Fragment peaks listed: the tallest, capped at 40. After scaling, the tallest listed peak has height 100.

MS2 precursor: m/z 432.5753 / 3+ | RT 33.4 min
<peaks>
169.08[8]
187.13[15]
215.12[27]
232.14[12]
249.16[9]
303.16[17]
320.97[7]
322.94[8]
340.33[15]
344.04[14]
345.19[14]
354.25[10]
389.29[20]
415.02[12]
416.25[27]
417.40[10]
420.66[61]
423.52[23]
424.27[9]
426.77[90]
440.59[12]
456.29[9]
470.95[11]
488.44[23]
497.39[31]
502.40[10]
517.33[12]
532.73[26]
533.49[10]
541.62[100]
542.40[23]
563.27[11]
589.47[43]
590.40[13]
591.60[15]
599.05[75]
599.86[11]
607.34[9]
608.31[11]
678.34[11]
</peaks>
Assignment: VDANHAVSLTIR 90%; alternatively HEIGGLATTLAGR 5%
More than one peptide fits the precursor and some of the fragments.
PTMs: none
Theoretical neutral mass: 1294.6993 Da
Precursor mass error: +3.6 ppm
Explained intensity: 49%
Backbone bonds with an ion: 6 of 11
Measured neutral mass: 1294.704 Da
Order not shown by the fragments: A3-A6, T10-R12
Ion assignments, taking the likeliest candidate: 541.62 is y10 2+, 426.77 is p-H2O 3+, 599.05 is y11 2+, 589.47 is y5, 215.12 is b2, 389.29 is y3, 187.13 is a2, 345.19 is y6 2+ or b7-H2O 2+, 590.40 is y5 isotope, 608.31 is b6, 502.40 is y4, 354.25 is b7 2+

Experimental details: Taxonomy: Cutibacterium granulosum DSM 20700. Enzyme: trypsin. Recorded with CID fragmentation (instrument: Orbitrap Fusion Lumos). MS2 resolution: low (0.5 m/z tolerance).